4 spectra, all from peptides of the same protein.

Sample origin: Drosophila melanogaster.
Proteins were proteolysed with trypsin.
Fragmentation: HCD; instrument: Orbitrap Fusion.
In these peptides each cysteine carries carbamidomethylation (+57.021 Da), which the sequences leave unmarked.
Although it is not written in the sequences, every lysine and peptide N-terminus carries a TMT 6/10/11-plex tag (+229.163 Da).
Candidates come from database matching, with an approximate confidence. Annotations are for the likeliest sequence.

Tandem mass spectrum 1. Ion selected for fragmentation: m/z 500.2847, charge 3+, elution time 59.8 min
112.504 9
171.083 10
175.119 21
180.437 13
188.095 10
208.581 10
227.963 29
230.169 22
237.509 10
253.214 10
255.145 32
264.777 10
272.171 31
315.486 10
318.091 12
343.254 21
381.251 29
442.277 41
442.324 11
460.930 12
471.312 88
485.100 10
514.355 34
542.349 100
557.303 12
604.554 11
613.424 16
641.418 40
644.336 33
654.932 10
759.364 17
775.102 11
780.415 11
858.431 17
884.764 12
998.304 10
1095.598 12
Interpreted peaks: 175.12 is y1, 272.17 is y2, 442.28 is y4, 557.30 is y5, 644.34 is y6, 759.36 is y7, 858.43 is y8, 343.25 is b1, 471.31 is b2, 542.35 is b3, 641.42 is b4, 255.15 is y2-NH3, 514.36 is a3, 613.42 is a4, 318.09 is internal-DSD, 230.17 is intact tag
ID: IQAVVDSDAVPR
Probability: 99%

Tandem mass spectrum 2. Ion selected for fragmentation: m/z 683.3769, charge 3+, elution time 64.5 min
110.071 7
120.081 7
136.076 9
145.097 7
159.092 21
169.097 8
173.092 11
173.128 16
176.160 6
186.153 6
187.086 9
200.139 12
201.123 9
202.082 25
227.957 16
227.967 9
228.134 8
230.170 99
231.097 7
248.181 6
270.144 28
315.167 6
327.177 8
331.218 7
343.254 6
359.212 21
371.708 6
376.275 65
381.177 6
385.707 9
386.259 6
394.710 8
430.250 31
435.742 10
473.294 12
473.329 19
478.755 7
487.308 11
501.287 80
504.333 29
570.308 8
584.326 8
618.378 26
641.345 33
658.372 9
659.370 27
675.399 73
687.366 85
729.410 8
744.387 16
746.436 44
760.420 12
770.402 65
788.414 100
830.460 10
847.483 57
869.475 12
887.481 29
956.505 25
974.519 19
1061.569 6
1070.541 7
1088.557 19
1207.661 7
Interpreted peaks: 376.28 is y1, 504.33 is y2, 618.38 is y3, 675.40 is y4, 746.44 is y5, 847.48 is y6, 359.21 is b1, 430.25 is b2, 501.29 is b3, 687.37 is b4, 788.41 is b5, 887.48 is b6, 974.52 is b7, 1088.56 is b8, 487.31 is y2-NH3, 658.37 is y4-NH3, 729.41 is y5-NH3, 830.46 is y6-NH3, 770.40 is b5-H2O, 869.48 is b6-H2O, 956.51 is b7-H2O, 1070.54 is b8-H2O, 331.22 is a1, 473.29 is a3, 659.37 is a4, 760.42 is a5, 145.10 is internal-TA-CO, 173.09 is internal-TA, 173.13 is internal-TV-CO, 200.14 is internal-NI-CO, 201.12 is internal-TV, 202.08 is internal-SN, 228.13 is internal-NI, 315.17 is internal-SNI, 159.09 is Imm-W, 230.17 is intact tag
ID: EAAWTVSNITAGNQK
Probability: 99%

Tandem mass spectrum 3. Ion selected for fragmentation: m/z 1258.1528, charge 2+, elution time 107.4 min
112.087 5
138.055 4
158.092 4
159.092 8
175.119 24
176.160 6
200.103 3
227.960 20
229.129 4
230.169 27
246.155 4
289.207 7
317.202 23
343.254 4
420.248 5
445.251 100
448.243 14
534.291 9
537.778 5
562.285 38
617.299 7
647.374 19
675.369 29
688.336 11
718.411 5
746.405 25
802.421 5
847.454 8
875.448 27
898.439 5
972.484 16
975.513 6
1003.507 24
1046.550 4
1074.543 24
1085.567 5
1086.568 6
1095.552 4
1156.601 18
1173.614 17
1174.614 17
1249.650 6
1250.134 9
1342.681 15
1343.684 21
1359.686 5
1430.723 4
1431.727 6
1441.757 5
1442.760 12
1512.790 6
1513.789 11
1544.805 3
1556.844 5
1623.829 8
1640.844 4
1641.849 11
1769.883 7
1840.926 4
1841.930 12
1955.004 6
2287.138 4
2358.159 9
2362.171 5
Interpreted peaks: 175.12 is y1, 246.16 is y2, 445.25 is y5, 617.30 is y7, 688.34 is y8, 972.48 is y11, 1085.57 is y12, 1156.60 is y13, 1342.68 is y14, 1441.76 is y15, 1512.79 is y16, 1640.84 is y17, 1769.88 is y18, 1840.93 is y19, 317.20 is b1, 448.24 is b2, 562.29 is b3, 675.37 is b4, 746.41 is b5, 875.45 is b6, 1003.51 is b7, 1074.54 is b8, 1173.61 is b9, 1359.69 is b10, 1430.72 is b11, 158.09 is y1-NH3, 229.13 is y2-NH3, 898.44 is y10-NH3, 1623.83 is y17-NH3, 289.21 is a1, 420.25 is a2, 534.29 is a3, 647.37 is a4, 718.41 is a5, 847.45 is a6, 975.51 is a7, 1046.55 is a8, 200.10 is internal-QA, 112.09 is Imm-R-NH3, 159.09 is Imm-W, 230.17 is intact tag, 1086.57 is y12 iso1, 1174.61 is b9 iso1, 1343.68 is y14 iso1, 1431.73 is b11 iso1, 1513.79 is y16 iso1
ID: SMNLAEQAVWALGNIAGDGAAAR
Probability: 99%

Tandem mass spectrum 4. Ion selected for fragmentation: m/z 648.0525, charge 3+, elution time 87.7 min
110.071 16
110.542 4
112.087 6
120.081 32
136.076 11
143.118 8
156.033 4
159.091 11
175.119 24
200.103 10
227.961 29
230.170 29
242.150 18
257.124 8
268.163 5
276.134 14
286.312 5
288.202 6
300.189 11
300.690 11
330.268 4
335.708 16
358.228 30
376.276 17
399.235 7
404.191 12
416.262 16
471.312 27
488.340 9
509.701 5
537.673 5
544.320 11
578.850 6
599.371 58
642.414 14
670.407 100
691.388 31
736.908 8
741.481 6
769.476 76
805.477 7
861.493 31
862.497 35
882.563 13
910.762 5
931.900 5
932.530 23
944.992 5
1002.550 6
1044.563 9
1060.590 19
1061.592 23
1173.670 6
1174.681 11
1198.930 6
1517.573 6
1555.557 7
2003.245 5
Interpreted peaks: 175.12 is y1, 288.20 is y2, 416.26 is y3, 544.32 is y4, 691.39 is y5, 861.49 is y7, 932.53 is y8, 1060.59 is y9, 1173.67 is y10, 358.23 is b1, 471.31 is b2, 599.37 is b3, 670.41 is b4, 769.48 is b5, 882.56 is b6, 399.24 is y3-NH3, 642.41 is a4, 741.48 is a5, 200.10 is internal-QA, 242.15 is internal-IQ, 257.12 is internal-QQ, 276.13 is internal-FQ, 404.19 is internal-FQQ, 112.09 is Imm-R-NH3, 120.08 is Imm-F, 230.17 is intact tag, 1061.59 is y9 iso1
ID: QIQAVIQAGIFQQLR
Probability: 99%

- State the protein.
  Importin subunit alpha (Pen, P52295).

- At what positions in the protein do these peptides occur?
  SMNLAEQAVWALGNIAGDGAAAR (168-190), IQAVVDSDAVPR (275-286), EAAWTVSNITAGNQK (343-357), QIQAVIQAGIFQQLR (358-372).

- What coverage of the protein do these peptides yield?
  A total of 65 of 522 residues (12%).